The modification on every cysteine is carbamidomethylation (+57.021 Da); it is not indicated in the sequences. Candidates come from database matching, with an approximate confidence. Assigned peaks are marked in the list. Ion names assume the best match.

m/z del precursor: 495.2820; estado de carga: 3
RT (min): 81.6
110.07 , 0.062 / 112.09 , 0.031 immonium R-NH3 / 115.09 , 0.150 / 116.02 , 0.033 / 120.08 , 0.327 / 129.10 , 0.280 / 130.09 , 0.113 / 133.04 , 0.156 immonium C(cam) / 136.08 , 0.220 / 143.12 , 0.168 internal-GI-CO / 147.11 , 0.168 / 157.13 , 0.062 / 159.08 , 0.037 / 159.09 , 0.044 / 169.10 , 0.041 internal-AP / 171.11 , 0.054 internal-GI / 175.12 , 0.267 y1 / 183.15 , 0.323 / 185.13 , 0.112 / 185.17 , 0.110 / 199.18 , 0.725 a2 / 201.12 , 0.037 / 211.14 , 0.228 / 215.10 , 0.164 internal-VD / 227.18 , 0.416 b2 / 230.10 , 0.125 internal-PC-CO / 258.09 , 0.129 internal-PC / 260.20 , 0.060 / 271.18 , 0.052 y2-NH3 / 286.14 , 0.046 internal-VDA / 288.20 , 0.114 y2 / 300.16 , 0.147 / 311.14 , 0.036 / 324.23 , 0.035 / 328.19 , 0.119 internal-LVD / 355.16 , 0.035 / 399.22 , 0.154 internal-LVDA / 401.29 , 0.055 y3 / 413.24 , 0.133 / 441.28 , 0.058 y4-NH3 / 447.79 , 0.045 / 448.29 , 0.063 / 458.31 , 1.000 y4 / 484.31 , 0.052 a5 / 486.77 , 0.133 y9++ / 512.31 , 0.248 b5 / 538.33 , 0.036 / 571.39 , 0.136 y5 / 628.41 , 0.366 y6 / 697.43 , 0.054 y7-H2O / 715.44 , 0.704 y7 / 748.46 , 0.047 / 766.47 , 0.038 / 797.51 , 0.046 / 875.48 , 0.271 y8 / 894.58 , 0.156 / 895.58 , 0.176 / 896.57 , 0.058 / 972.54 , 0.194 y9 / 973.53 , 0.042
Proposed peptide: ILVDAPCSGIGLIR
Confidence: 0.99
Chemical formula: C65H114N18O19S | Backbone bonds with an ion: 10 of 13 | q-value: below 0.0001 | From protein: 16S rRNA (cytosine(967)-C(5))-methyltransferase (rsmB, A0AAX1K0Y0) | Order taken from the database: V3-A5

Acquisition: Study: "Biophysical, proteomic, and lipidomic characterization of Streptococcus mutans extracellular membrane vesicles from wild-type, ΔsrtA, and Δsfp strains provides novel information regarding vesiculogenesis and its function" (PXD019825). Sample source (organism): Streptococcus mutans serotype C. Experimental condition: material: cytoplasmic membrane; medium: Terleckyj defined medium; genotype: srtA deletion. Proteolysis was carried out with trypsin. Recorded on Q Exactive HF.